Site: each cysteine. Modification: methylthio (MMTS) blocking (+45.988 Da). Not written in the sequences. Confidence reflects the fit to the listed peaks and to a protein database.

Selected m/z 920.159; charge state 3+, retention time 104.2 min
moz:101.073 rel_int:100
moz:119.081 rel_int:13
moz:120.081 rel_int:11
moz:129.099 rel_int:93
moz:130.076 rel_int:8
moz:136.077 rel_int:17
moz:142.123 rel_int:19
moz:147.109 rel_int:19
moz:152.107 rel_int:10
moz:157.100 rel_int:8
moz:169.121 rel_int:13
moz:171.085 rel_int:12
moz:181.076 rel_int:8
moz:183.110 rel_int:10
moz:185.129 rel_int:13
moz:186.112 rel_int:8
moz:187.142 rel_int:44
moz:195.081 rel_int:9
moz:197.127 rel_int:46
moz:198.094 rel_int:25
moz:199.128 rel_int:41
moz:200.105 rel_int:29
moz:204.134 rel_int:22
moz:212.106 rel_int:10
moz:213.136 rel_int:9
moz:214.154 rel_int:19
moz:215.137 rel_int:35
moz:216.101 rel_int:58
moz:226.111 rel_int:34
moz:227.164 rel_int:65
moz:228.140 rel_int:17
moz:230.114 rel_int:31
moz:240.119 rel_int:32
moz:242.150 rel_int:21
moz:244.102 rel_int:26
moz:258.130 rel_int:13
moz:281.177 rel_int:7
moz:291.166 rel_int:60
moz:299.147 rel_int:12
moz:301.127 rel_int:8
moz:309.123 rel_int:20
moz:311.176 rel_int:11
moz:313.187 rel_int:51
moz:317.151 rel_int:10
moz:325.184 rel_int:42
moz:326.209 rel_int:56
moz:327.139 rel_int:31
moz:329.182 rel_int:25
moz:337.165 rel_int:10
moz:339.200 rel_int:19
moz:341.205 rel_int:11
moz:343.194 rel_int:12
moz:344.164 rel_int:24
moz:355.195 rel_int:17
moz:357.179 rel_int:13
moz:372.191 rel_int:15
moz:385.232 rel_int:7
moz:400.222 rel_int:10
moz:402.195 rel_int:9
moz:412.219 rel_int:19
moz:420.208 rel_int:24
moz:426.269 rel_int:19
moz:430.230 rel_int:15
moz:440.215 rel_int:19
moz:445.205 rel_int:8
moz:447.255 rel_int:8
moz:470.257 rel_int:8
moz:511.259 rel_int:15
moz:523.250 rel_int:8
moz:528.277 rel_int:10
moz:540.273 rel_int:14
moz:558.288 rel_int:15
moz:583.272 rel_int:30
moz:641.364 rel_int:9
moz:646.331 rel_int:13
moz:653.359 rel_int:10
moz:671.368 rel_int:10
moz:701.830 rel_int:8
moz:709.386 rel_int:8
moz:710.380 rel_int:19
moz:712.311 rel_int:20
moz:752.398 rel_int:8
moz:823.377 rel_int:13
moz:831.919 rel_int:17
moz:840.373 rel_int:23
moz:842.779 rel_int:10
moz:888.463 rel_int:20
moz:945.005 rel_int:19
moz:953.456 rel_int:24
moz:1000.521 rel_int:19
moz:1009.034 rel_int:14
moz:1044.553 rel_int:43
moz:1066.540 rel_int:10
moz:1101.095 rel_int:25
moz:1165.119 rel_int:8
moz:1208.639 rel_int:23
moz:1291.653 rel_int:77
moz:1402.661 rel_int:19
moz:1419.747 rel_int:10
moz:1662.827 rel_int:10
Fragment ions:
y2	204.134
y3	291.166
y4	420.208
y5	583.272
y6	712.311
y7	840.373
y8	953.456
y9	1066.540
y11	1291.653
y11²⁺	646.331
y12	1419.747
y12²⁺	710.380
y14	1662.827
y14²⁺	831.919
y15²⁺	888.463
y16²⁺	945.005
y17²⁺	1009.034
y18²⁺	1044.553
y19²⁺	1101.095
y20²⁺	1165.119
y21²⁺	1208.639
b2	215.137
b3	343.194
b4	430.230
b5	558.288
b6	671.368
y4-H2O	402.195
y17-NH3²⁺	1000.521
b2-H2O	197.127
b3-H2O	325.184
b4-H2O	412.219
b5-H2O	540.273
b6-H2O	653.359
a2	187.142
int. QLA	313.187
int. SQL	329.182
int. PQI	339.200
int. EKP	355.195
int. INE	357.179
int. SQLA	400.222
int. LAQL	426.269
int. TQSQ	445.205
int. LINE	470.257
int. PQIIQE	709.386
imm Y	136.077
Proposed sequence: LTQSQLAQLINEKPQIIQEYESGK [almost certain]
Modified residues: none | Formula: C121H200N32O41 | Calculated mass: 2757.4549 Da | Cleavages seen: 19 of 23

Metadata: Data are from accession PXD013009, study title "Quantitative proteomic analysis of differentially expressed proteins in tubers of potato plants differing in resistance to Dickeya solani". Origin (species): Solanum tuberosum. Sample conditions: material: tuber tissue. enzyme=trypsin. Instrument used: Q Exactive.